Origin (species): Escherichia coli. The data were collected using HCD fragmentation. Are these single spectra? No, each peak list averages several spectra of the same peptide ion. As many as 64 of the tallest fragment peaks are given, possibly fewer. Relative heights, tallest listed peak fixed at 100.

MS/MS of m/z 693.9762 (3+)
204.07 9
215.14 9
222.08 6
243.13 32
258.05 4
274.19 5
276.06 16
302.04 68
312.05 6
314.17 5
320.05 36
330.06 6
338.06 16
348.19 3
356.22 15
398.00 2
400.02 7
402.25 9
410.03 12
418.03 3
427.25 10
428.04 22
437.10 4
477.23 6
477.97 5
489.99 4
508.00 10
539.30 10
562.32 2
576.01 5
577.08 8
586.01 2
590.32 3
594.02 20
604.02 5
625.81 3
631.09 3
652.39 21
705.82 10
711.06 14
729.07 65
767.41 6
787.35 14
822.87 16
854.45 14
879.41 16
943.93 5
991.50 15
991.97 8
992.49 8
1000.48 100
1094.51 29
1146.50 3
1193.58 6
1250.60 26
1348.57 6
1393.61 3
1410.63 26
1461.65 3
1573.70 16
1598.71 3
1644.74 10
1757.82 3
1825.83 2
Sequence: IEIAY(ph)C(cam)GVCHSDLHQVR
Confidence: 0.85
Alternative assignments: IEIAY(ph)C(cam)GVCHSDIHQVR, probability 0.15
Formula: C85H135N26O29PS2
Explained intensity: 31%
Peak identities (best match): y2 = 274.19, y3 = 402.25, y4 = 539.30, y5 = 652.39, y6 = 767.41, y7 = 854.45, y8 = 991.50, y9 = 1094.51, y10 = 1193.58, y11 = 1250.60, y11²⁺ = 625.81, y12 = 1410.63, y12²⁺ = 705.82, b2 = 243.13, b3 = 356.22, b4 = 427.25, y12-NH3 = 1393.61, a2 = 215.14, EIA internal = 314.17, y8 isotope = 992.49